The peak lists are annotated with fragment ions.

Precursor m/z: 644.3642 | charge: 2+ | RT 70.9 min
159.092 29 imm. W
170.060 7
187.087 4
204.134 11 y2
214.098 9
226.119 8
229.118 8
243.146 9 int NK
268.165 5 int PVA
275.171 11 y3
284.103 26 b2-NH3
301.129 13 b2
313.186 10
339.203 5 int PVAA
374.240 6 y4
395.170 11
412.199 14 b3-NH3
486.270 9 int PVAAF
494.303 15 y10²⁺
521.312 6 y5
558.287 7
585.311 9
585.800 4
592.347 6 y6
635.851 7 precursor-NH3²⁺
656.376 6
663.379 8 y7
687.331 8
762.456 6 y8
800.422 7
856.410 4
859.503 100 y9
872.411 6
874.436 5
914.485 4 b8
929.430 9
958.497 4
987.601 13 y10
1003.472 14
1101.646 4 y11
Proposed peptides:
* WNKPVAAFVAGK (99%)
Source protein: Succinyl-CoA ligase alpha subunit (sucD1, O67729)
Order not shown by the fragments: G11-K12

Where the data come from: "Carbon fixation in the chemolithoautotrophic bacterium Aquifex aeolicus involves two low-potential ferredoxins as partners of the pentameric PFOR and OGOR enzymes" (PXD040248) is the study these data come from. Sample organism: Aquifex aeolicus. Proteins were digested with trypsin. Measured on Q Exactive (HCD).